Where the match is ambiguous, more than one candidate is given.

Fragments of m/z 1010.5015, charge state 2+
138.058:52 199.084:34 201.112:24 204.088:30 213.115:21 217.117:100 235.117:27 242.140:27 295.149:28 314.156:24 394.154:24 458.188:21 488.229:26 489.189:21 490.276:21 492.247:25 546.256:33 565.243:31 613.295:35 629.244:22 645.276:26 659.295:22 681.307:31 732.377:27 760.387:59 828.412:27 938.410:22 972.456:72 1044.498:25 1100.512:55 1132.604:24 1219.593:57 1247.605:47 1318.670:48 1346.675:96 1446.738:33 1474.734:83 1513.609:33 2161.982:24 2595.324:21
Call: DLNRNFPDQFVQITDPT
Certainty: firm
Mods: none
Theoretical neutral mass: 2018.9698 Da
Intensity explained: 49%
Backbone bonds with an ion: 8 of 16
Protein match: Carboxypeptidase D (CPD, O75976)
Protein's organism: Homo sapiens
Measured neutral mass: 2018.988 Da
Residues the ladder does not order: D1-N5, P7-D8, I13-D15, P16-T17
Fragment annotation: y2 at 217.117; y5 at 546.256; b5 at 613.295; a6 at 732.377; b6 at 760.387; b8 at 972.456; b9 at 1100.512; a10 at 1219.593; b10 at 1247.605; a11 at 1318.670; b11 at 1346.675; b12 at 1474.734

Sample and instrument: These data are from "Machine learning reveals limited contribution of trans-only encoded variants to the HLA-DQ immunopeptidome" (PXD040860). Organism: Homo sapiens. Experimental condition: run type: fraction series; strain: IHW09004; material: HLA-homozygous B lymphoblastoid cells; medium: RPMI with 15% fetal bovine serum and sodium pyruvate; extract: HLA-DQ-bound peptides (SPVL3 antibody affinity eluate); fraction: RP-HPLC fraction 23. Digestion enzyme: none used. Recorded on TripleTOF 5600.